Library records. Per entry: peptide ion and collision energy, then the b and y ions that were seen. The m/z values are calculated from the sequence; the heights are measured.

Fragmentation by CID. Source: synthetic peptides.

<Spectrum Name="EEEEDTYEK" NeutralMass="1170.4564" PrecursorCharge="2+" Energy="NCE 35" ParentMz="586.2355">
<Mz>1042.42 1025.36 913.38 896.32 784.34 733.25 655.29 632.20 540.27 521.71 517.18 457.19 439.22 392.67 388.14 328.15 276.16 259.09</Mz>
<y>5 13 30 5 45 3 100 3 47 10 3 30 47 3 1 1 18 21</y>
<ann>"y8" "b8" "y7" "b7" "y6" "b6" "y5" "b5" "y4" "y8 2+" "b4" "y7 2+" "y3" "y6 2+" "b3" "y5 2+" "y2" "b2"</ann>
</Spectrum>

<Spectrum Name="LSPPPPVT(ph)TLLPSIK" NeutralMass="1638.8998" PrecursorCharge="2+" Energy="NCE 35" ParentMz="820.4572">
<Mz>1342.74 771.50 763.92 720.40 671.87 623.35 557.37 444.28</Mz>
<y>2 8 2 100 8 3 1 4</y>
<ann>"y12" "y7" "y14 2+" "y13 2+" "y12 2+" "y11 2+" "y5" "y4"</ann>
</Spectrum>

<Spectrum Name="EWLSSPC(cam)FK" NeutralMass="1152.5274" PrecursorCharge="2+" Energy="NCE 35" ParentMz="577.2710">
<Mz>1007.43 838.41 725.33 638.30 603.28 551.26 516.25 512.75 454.21 429.21 419.71 316.13 294.18</Mz>
<y>1 35 100 82 3 95 3 1 2 7 15 11 5</y>
<ann>"b8" "y7" "y6" "y5" "b5" "y4" "b4" "y8 2+" "y3" "b3" "y7 2+" "b2" "y2"</ann>
</Spectrum>

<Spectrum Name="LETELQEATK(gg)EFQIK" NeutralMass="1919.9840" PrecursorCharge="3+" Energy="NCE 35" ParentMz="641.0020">
<Mz>1007.55 914.45 906.50 904.46 887.95 839.94 831.40 789.41 724.89 668.35 664.37 629.32 604.32 539.80 535.32 504.28 453.76 388.26 344.18 260.20 243.13</Mz>
<y>1 1 2 5 1 100 5 4 9 3 4 16 2 4 3 6 3 1 1 1 7</y>
<ann>"y7" "b8" "y6" "y14 2+" "b14 2+" "y13 2+" "b13 2+" "y12 2+" "y11 2+" "y10 2+" "y5" "b10 2+" "y9 2+" "y8 2+" "y4" "y7 2+" "y6 2+" "y3" "b3" "y2" "b2"</ann>
</Spectrum>

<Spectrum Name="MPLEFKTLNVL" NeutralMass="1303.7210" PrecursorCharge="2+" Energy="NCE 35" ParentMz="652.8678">
<Mz>1173.63 1076.64 1074.57 963.55 960.52 847.44 834.51 746.39 687.44 618.30 587.35 559.34 538.82 537.79 482.28 480.76 471.23 424.22 345.21 342.18 231.17 229.10</Mz>
<y>12 21 16 26 16 7 45 12 12 22 100 10 4 11 3 3 29 1 4 19 4 3</y>
<ann>"b10" "y9" "b9" "y8" "b8" "b7" "y7" "b6" "y6" "b5" "y10 2+" "y5" "y9 2+" "b9 2+" "y8 2+" "b8 2+" "b4" "b7 2+" "y3" "b3" "y2" "b2"</ann>
</Spectrum>

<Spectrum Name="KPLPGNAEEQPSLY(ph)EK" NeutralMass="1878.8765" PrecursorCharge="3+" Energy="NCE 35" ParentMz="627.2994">
<Mz>1073.46 1064.54 944.41 936.48 876.40 867.39 827.87 816.35 807.44 802.87 771.33 719.30 681.36 678.39 632.27 607.36 601.75 581.30 537.23 532.77 519.19 472.71 468.74 408.68 404.22 339.24 276.16 226.15</Mz>
<y>3 39 2 18 2 5 11 95 13 4 15 10 5 5 2 5 3 9 8 100 14 10 15 90 6 15 3 4</y>
<ann>"y8" "b10" "y7" "b9" "y15 2+" "b15 2+" "y14 2+" "y6" "b8" "b14 2+" "y13 2+" "y5" "b13 2+" "b7" "y4" "b6" "y9 2+" "b11 2+" "y8 2+" "b10 2+" "y3" "y7 2+" "b9 2+" "y6 2+" "b8 2+" "b3" "y2" "b2"</ann>
</Spectrum>

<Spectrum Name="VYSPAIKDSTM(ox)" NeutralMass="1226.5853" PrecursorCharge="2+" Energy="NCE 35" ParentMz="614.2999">
<Mz>1128.52 1062.55 965.46 961.50 878.43 874.47 781.38 759.44 710.34 631.34 597.25 564.77 531.78 518.26 483.23 481.25 469.16 447.22 439.72 437.74 391.19 380.22 354.13 350.17 267.10 263.14</Mz>
<y>1 18 82 6 99 2 10 2 25 11 49 14 10 3 100 2 5 5 42 2 2 6 1 47 3 30</y>
<ann>"y10" "b10" "y9" "b9" "y8" "b8" "y7" "b7" "y6" "b6" "y5" "y10 2+" "b10 2+" "b5" "y9 2+" "b9 2+" "y4" "b4" "y8 2+" "b8 2+" "y7 2+" "b7 2+" "y3" "b3" "y2" "b2"</ann>
</Spectrum>

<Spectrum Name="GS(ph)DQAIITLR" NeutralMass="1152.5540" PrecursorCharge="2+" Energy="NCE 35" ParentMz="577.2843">
<Mz>979.45 866.37 814.51 765.32 686.46 652.23 615.42 548.77 539.15 502.33 468.11 465.27 407.76 389.25 343.73 288.20 175.12</Mz>
<y>5 3 4 23 14 21 25 18 12 100 6 2 2 80 1 11 4</y>
<ann>"b9" "b8" "y7" "b7" "y6" "b6" "y5" "y9 2+" "b5" "y4" "b4" "y8 2+" "y7 2+" "y3" "y6 2+" "y2" "y1"</ann>
</Spectrum>

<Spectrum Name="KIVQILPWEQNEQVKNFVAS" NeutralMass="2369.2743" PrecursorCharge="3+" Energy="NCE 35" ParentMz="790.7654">
<Mz>1133.12 1107.66 1097.60 1048.07 1015.52 974.54 917.51 894.95 892.49 853.47 838.41 803.93 764.43 739.90 696.84 695.48 675.38 665.36 618.36 582.40 489.81</Mz>
<y>4 2 100 71 1 18 6 5 1 18 11 2 2 5 9 23 2 6 1 6 2</y>
<ann>"b19 2+" "b9" "b18 2+" "b17 2+" "y17 2+" "b16 2+" "b15 2+" "y15 2+" "y8" "b14 2+" "y14 2+" "b13 2+" "y7" "b12 2+" "y12 2+" "b6" "b11 2+" "y6" "b10 2+" "b5" "b8 2+"</ann>
</Spectrum>

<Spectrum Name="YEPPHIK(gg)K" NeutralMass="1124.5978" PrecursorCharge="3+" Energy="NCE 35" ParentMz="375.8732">
<Mz>502.33 417.25 389.25 368.73 320.20 312.64 293.11</Mz>
<y>1 100 1 1 5 1 17</y>
<ann>"y3" "y6 2+" "y2" "y5 2+" "y4 2+" "b5 2+" "b2"</ann>
</Spectrum>

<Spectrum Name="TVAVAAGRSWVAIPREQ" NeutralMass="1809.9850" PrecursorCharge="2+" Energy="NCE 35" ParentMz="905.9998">
<Mz>1298.70 1282.73 1169.64 1098.61 1085.57 999.54 998.54 855.48 832.97 813.46 812.46 805.94 770.42 768.44 726.43 720.89 713.39 685.37 649.85 642.36 641.87 621.34 585.32 529.27 513.30 442.27 432.22 371.23 272.16</Mz>
<y>1 100 25 19 32 10 17 7 87 9 13 6 4 35 13 6 22 6 3 10 1 3 1 46 6 1 1 1 3</y>
<ann>"y11" "b13" "b12" "b11" "y9" "b10" "y8" "y16 2+" "b16 2+" "b9" "y7" "y15 2+" "y14 2+" "b15 2+" "b8" "y13 2+" "y6" "y12 2+" "y11 2+" "y5" "b13 2+" "y10 2+" "b12 2+" "y4" "b6" "b5" "y3" "b4" "b3"</ann>
</Spectrum>

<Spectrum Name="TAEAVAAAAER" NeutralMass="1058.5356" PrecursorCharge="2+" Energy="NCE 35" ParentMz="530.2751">
<Mz>887.46 885.43 758.42 756.39 687.38 685.35 614.31 588.31 543.28 517.27 479.75 472.24 446.24 444.23 375.20 373.17 344.19 304.16 302.13 294.66 175.12 173.09</Mz>
<y>24 7 24 13 38 26 25 100 19 43 2 54 40 29 38 21 1 15 9 2 7 7</y>
<ann>"y9" "b10" "y8" "b9" "y7" "b8" "b7" "y6" "b6" "y5" "y10 2+" "b5" "y4" "y9 2+" "y3" "b4" "y7 2+" "y2" "b3" "y6 2+" "y1" "b2"</ann>
</Spectrum>

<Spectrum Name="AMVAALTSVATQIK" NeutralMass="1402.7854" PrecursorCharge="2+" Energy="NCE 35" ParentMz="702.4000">
<Mz>1257.69 1201.72 1144.60 1102.65 1031.61 1016.54 960.57 915.50 847.49 844.46 746.44 745.39 666.88 659.41 658.36 601.36 560.34 557.31 551.83 516.31 489.30 444.23 424.25 388.26 373.19 302.15 260.20</Mz>
<y>37 3 15 10 13 20 27 64 56 18 52 13 12 48 55 8 50 31 4 2 100 11 1 16 6 5 8</y>
<ann>"b13" "y12" "b12" "y11" "y10" "b11" "y9" "b10" "y8" "b9" "y7" "b8" "y13 2+" "y6" "b7" "y12 2+" "y5" "b6" "y11 2+" "y10 2+" "y4" "b5" "y8 2+" "y3" "b4" "b3" "y2"</ann>
</Spectrum>

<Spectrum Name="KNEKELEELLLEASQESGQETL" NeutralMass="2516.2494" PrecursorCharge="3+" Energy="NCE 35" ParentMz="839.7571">
<Mz>1517.77 1404.69 1339.75 1291.60 1226.66 1195.08 1193.58 1178.52 1143.06 1138.06 1113.58 1078.54 1073.54 1049.47 1014.51 1000.49 986.00 978.44 942.48 891.41 877.96 871.45 813.93 770.42 763.35 742.41 734.90 670.38 634.30 629.33 613.83 557.29 547.27 500.75 500.28 490.25 436.23 372.19 371.71 362.19 243.15</Mz>
<y>3 14 3 40 3 34 52 52 98 29 9 55 9 50 19 10 16 33 40 9 29 12 36 83 26 19 78 100 10 9 59 34 5 7 10 5 7 9 5 5 3</y>
<ann>"y14" "y13" "b11" "y12" "b10" "y21 2+" "b21 2+" "y11" "b20 2+" "y20 2+" "b9" "b19 2+" "y19 2+" "y10" "b18 2+" "b8" "b17 2+" "y9" "b16 2+" "y8" "b15 2+" "b7" "b14 2+" "b13 2+" "y7" "b6" "b12 2+" "b11 2+" "y6" "b5" "b10 2+" "b9 2+" "y5" "b8 2+" "b4" "y4" "b7 2+" "b3" "b6 2+" "y3" "b2"</ann>
</Spectrum>